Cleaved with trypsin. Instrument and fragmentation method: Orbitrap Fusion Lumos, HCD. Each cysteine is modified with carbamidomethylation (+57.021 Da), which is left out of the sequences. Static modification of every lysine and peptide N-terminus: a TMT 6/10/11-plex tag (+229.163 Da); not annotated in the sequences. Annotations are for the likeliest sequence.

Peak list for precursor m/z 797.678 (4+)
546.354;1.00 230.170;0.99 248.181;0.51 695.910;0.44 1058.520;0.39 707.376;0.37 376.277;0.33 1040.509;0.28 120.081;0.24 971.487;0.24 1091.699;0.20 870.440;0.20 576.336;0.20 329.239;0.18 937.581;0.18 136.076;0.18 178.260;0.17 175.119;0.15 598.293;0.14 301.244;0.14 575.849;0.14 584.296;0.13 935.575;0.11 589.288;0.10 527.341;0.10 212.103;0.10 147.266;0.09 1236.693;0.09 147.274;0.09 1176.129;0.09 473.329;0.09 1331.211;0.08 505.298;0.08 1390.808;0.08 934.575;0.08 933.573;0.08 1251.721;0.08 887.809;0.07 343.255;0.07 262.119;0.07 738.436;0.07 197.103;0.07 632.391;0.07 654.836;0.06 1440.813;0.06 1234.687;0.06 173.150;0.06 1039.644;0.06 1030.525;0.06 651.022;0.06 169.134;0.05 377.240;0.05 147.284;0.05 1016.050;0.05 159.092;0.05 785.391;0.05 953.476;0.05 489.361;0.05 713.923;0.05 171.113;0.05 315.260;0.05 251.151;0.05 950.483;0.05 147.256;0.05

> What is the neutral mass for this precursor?
The expression (m/z − 1.00728) × 4 evaluates to 3186.683 Da.

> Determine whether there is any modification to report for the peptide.
No.

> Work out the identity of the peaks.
[(376.277, "y1"), (1091.699, "y5"), (546.354, "y5++"), (1390.808, "y8"), (695.910, "y8++"), (377.240, "b1"), (505.298, "b2"), (576.336, "b3"), (707.376, "b4"), (870.440, "b5"), (971.487, "b6"), (1058.520, "b7"), (598.293, "b8++"), (654.836, "b9++"), (785.391, "b11++"), (953.476, "b6-H2O"), (1040.509, "b7-H2O"), (589.288, "b8-H2O++"), (1030.525, "a7"), (212.103, "PN internal"), (251.151, "HL internal"), (262.119, "FN internal"), (120.081, "imm(F)"), (136.076, "imm(Y)"), (230.170, "intact tag")]

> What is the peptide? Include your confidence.
1. FQAMYTSHLFNLDPSDPNFKK, probability 99%

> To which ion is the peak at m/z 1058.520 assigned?
For m/z 1058.520, the assignment is b7: the first 7 residues (FQAMYTS), charge 1+.